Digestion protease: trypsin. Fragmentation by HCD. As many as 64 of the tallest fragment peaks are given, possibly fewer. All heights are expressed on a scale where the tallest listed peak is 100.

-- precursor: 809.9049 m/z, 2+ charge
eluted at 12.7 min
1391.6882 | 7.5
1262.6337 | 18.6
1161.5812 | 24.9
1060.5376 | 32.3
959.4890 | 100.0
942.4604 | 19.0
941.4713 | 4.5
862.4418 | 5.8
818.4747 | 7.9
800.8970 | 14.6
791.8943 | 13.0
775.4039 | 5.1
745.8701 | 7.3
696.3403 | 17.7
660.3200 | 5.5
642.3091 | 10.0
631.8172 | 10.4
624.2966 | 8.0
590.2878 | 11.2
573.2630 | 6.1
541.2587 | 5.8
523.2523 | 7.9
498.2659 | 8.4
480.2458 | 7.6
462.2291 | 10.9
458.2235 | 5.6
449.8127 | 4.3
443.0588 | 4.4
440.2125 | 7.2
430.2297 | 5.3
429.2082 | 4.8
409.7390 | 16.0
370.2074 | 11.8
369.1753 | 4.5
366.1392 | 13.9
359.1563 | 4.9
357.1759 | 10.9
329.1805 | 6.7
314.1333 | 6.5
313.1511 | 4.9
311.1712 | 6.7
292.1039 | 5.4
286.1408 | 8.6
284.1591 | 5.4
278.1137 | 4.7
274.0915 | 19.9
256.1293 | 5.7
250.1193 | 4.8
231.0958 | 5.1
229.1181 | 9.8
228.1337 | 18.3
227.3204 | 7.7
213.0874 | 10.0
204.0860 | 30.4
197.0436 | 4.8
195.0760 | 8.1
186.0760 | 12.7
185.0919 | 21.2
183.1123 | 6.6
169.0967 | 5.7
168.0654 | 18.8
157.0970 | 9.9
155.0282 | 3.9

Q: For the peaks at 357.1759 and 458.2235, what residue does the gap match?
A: Gap: 101.0476 | Match: threonine (T) | Residue mass: 101.0477

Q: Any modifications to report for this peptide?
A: Yep: carbamidomethylation on K10.

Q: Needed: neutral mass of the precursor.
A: 1617.795 Da, where the mass equals 2 times (m/z − 1.00728).

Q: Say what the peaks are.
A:
462.2291  y4
590.2878  y5
775.4039  y6
862.4418  y7
959.4890  y8
480.2458  y8^2+
1060.5376  y9
1161.5812  y10
1262.6337  y11
631.8172  y11^2+
1391.6882  y12
696.3403  y12^2+
745.8701  y13^2+
228.1337  b3
357.1759  b4
458.2235  b5
660.3200  b7
573.2630  y5-NH3
941.4713  y8-H2O
942.4604  y8-NH3
440.2125  b5-H2O
541.2587  b6-H2O
642.3091  b7-H2O
329.1805  a4
430.2297  a5
800.8970  precursor-H2O^2+
157.0970  int(GV)
185.0919  int(PS)
213.0874  int(ET-H2O)
229.1181  int(VE)
231.0958  int(ET)
286.1408  int(GVE)
370.2074  int(PSK[Carbamidomethyl])
498.2659  int(PSK[Carbamidomethyl]Q)

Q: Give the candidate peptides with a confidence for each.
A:
1. AGVETTTPSK[Carbamidomethyl]QSNNK, 90%

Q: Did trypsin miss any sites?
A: No.